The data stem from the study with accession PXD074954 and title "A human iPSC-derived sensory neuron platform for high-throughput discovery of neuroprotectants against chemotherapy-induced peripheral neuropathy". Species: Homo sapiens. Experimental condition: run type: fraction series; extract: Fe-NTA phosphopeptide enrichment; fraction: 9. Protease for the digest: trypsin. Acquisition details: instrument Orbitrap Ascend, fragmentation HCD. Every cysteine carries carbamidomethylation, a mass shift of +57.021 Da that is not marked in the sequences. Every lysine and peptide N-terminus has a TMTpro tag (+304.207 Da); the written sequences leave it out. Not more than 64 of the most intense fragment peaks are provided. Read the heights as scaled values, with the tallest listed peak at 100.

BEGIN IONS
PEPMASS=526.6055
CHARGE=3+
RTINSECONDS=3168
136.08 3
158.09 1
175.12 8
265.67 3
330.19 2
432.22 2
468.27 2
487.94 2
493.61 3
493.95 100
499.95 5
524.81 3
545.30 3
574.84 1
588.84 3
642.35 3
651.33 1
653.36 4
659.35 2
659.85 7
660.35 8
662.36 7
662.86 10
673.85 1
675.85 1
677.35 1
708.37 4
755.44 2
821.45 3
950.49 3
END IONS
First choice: S(ph)RELYLQER - 99%
Molecular formula: C59[13C]7H110N17[15N]2O23P
Theoretical neutral mass: 1576.7935 Da
Error: +0.7 ppm
Share of listed intensity explained: 72%
Cleavages seen: 6 of 8
Protein match: Isoform 2 of 1-phosphatidylinositol 4,5-bisphosphate phosphodiesterase delta-1 (PLCD1, P51178-2)
Protein's organism: Homo sapiens
Observed mass: 1576.795 Da
Order not shown by the fragments: S1-R2, Q7-E8
Ion assignments:
175.12	y1
432.22	y3
545.30	y4
708.37	y5
821.45	y6
950.49	y7
158.09	y1-NH3
265.67	b2-H3PO4++
330.19	b3-H3PO4++
468.27	b5-H3PO4++
524.81	b6-H3PO4++
588.84	b7-H3PO4++
653.36	b8-H3PO4++
493.95	p-H3PO4+++
136.08	imm(Y)